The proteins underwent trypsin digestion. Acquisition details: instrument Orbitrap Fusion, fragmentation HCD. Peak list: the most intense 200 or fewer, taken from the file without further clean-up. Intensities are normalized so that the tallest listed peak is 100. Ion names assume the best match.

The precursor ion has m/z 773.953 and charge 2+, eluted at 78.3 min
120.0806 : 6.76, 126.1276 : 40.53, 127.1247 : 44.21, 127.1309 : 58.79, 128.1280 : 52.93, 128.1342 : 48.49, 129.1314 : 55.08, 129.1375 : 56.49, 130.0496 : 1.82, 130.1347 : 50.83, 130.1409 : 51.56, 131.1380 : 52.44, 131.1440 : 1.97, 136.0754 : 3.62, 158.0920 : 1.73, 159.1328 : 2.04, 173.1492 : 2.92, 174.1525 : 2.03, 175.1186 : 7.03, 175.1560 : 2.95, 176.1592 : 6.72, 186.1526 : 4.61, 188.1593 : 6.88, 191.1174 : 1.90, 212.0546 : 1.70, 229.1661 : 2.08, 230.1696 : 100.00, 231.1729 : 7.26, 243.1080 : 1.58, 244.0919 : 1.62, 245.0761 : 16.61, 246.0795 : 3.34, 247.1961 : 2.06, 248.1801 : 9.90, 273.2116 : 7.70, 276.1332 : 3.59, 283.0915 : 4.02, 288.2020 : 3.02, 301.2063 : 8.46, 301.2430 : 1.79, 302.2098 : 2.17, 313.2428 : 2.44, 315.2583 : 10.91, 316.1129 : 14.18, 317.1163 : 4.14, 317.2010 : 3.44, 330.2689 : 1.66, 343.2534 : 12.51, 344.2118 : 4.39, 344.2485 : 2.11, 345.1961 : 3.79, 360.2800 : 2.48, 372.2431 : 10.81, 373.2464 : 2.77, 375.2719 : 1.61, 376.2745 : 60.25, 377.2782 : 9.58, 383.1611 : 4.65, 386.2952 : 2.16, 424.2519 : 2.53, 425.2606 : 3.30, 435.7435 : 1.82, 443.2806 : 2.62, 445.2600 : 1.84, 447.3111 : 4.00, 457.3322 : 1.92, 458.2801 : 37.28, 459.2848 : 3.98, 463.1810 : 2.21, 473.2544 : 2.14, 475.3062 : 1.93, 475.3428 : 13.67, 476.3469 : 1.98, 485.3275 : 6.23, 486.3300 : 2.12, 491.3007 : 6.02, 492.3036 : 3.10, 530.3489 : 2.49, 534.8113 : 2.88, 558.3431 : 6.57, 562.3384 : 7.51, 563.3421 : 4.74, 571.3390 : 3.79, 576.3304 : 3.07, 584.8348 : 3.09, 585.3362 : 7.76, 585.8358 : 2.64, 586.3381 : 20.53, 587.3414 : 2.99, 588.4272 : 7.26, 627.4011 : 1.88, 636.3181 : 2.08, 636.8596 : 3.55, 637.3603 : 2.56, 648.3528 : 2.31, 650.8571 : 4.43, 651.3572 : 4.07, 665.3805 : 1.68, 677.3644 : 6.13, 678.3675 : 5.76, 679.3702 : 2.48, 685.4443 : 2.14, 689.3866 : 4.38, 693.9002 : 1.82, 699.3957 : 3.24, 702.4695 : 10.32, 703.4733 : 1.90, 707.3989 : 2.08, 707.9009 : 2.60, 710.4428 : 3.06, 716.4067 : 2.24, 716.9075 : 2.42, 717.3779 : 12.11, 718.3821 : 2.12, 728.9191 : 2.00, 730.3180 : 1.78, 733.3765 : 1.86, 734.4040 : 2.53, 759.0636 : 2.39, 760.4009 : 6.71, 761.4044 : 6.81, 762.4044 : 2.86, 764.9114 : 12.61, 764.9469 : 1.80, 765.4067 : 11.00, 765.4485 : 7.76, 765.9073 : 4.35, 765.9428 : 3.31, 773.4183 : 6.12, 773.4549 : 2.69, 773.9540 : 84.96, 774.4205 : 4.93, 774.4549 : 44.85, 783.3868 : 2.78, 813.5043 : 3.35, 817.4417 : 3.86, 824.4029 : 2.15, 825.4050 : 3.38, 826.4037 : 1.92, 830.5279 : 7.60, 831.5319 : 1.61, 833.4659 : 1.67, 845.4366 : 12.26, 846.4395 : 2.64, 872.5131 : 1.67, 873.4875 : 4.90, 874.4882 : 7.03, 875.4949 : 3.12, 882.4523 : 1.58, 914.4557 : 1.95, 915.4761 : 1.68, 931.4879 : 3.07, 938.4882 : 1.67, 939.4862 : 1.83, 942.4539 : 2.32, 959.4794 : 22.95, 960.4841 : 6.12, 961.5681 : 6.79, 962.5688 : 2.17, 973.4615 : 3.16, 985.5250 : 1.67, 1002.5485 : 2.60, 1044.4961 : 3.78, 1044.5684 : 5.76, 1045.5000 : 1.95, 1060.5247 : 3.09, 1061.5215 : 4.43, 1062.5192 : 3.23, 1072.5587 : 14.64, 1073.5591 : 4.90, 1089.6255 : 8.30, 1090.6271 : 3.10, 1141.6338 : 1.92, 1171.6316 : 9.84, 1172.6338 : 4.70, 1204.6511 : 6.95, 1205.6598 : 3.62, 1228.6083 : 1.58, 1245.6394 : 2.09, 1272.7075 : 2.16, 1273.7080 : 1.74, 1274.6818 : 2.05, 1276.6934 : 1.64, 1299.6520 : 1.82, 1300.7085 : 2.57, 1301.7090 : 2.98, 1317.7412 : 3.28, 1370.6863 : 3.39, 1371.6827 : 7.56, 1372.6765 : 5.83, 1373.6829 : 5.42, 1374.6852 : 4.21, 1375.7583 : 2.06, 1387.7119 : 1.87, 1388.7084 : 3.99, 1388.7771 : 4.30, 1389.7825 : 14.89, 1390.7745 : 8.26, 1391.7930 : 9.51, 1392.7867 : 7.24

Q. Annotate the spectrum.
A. 376.2745: y1 | 475.3428: y2 | 588.4272: y3 | 702.4695: y4 | 830.5279: y5 | 961.5681: y6 | 1089.6255: y7 | 1204.6511: y8 | 343.2534: b1 | 458.2801: b2 | 586.3381: b3 | 717.3779: b4 | 845.4366: b5 | 959.4794: b6 | 1072.5587: b7 | 1171.6316: b8 | 457.3322: y2-18 | 685.4443: y4-17 | 813.5043: y5-17 | 942.4539: b6-17 | 315.2583: a1 | 558.3431: a3 | 689.3866: a4 | 817.4417: a5 | 931.4879: a6 | 1044.5684: a7 | 764.9469: p-18^2+ | 773.9540: p^2+ | 230.1696: whole tag | 126.1276: reporter | 127.1247: reporter | 127.1309: reporter | 128.1280: reporter | 128.1342: reporter | 129.1314: reporter | 129.1375: reporter | 130.1347: reporter | 130.1409: reporter | 131.1380: reporter | 131.1440: reporter | 231.1729: whole tag 13C | 377.2782: y1 13C | 459.2848: b2 13C | 476.3469: y2 13C | 587.3414: b3 13C | 703.4733: y4 13C | 718.3821: b4 13C | 774.4549: p^2+ 13C | 831.5319: y5 13C | 846.4395: b5 13C | 960.4841: b6 13C | 962.5688: y6 13C | 1073.5591: b7 13C | 1090.6271: y7 13C | 1172.6338: b8 13C | 1205.6598: y8 13C

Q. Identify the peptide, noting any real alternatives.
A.
* (tmt)-LDQMQNLVK(tmt) - confident, 99%

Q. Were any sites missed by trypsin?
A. Zero missed sites.

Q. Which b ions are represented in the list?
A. b1, b2, b3, b4, b5, b6, b7 and b8.